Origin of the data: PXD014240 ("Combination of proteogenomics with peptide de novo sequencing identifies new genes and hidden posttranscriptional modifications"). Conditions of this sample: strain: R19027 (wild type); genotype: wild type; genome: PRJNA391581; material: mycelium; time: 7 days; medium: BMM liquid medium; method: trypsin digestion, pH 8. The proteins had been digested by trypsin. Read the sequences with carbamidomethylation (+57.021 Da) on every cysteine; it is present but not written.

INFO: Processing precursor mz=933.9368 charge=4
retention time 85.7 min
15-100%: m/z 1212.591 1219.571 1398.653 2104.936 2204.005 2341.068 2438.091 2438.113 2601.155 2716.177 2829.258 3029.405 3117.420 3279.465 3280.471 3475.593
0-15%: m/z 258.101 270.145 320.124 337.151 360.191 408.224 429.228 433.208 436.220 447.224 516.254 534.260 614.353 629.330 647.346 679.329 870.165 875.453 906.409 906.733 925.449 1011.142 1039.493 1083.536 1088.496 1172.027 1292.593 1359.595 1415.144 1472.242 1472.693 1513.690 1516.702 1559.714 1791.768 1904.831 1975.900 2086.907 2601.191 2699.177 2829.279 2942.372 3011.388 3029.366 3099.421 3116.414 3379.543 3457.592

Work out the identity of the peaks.
614.35,y4
1083.54,y8
1212.59,y9
1398.65,y11
1513.69,y12
1791.77,y14
1904.83,y15
1975.90,y16
2104.94,y17
2204.01,y18
2341.07,y19
2438.11,y20
1219.57,y20²⁺
2601.19,y21
2716.18,y22
2829.28,y23
1415.14,y23²⁺
2942.37,y24
3029.41,y25
3116.41,y26
1039.49,y26³⁺
3279.47,y27
3475.59,y29
2086.91,y17-H2O
1292.59,y21-NH3²⁺
2699.18,y22-NH3
3011.39,y25-H2O
3099.42,y26-NH3
3457.59,y29-H2O
337.15,b3-H2O
436.22,b4-H2O
360.19,PVY internal
447.22,PVYS internal
647.35,PHVEAI internal
3117.42,y26 iso1
3280.47,y27 iso1

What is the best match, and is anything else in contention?
- EQPVYSSLLDYPHVEAIYDDADEWGPEPWRR (99%)

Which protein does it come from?
Flavoprotein domain-containing protein (SMACR_07817, A0A8S8ZSH6), residues 83 to 113.